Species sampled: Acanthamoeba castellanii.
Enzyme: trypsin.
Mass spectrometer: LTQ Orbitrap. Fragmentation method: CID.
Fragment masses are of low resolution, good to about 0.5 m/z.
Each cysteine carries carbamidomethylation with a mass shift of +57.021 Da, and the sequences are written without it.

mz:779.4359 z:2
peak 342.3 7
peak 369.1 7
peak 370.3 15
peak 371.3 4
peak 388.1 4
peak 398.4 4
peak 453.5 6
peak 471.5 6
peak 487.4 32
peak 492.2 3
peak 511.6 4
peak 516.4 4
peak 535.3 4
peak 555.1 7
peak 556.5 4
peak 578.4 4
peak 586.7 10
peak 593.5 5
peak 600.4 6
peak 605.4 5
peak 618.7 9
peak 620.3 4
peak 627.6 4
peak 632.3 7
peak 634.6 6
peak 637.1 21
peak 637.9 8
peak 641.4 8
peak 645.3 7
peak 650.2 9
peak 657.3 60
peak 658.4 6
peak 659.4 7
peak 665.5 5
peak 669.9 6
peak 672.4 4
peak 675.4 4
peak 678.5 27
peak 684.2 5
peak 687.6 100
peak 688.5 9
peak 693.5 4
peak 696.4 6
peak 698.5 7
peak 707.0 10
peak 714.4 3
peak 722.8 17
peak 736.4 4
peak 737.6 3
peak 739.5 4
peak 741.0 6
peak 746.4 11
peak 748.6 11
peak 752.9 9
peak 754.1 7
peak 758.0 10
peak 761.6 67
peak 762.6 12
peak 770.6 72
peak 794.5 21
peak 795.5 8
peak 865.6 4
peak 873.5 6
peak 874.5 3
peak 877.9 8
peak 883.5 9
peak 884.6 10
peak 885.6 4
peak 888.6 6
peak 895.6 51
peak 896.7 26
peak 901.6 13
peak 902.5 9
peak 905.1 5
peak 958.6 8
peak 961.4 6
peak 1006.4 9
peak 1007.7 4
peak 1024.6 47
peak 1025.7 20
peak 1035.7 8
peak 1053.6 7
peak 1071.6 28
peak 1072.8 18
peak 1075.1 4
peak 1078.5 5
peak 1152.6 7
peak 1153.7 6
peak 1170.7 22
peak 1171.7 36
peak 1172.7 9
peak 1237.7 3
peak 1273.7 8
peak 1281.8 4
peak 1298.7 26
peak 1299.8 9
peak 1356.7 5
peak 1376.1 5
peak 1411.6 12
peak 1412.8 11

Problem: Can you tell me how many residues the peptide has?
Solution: Number of residues: 14.

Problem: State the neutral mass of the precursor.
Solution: 1556.857 Da [(m/z − 1.00728) × 2].

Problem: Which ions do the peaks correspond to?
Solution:
m/z 487.4: y4
m/z 600.4: y5
m/z 657.3: y6
m/z 794.5: y7
m/z 895.6: y8
m/z 1024.6: y9
m/z 1171.7: y10
m/z 586.7: y10^2
m/z 637.1: y11^2
m/z 687.6: y12^2
m/z 901.6: b8
m/z 958.6: b9
m/z 1071.6: b10
m/z 1170.7: b11
m/z 1298.7: b12
m/z 370.3: y3-18
m/z 1007.7: y9-17
m/z 678.5: y12-18^2
m/z 516.4: b5-18
m/z 645.3: b6-18
m/z 746.4: b7-18
m/z 883.5: b8-18
m/z 1053.6: b10-18
m/z 1152.6: b11-18
m/z 736.4: a7
m/z 873.5: a8
m/z 770.6: parent-18^2
m/z 658.4: y6 iso1
m/z 795.5: y7 iso1
m/z 896.7: y8 iso1
m/z 902.5: b8 iso1
m/z 1025.7: y9 iso1
m/z 1072.8: b10 iso1
m/z 1172.7: y10 iso1
m/z 1299.8: b12 iso1

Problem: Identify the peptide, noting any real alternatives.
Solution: LATTFETHGIVQIK - 0.99

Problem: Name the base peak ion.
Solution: The ion observed at m/z 687.6 is y12^2. It represents the last 12 residues (TTFETHGIVQIK), charge 2+.

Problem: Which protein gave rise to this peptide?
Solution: Uncharacterized protein (ACA1_323420, L8H326), residues 26 to 39.

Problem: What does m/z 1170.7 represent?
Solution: The peak at m/z 1170.7 is the ion b11, which here means the first 11 residues (LATTFETHGIV), charge 1+.

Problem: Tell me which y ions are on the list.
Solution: y4, y5, y6, y7, y8, y9, y10, y11 and y12.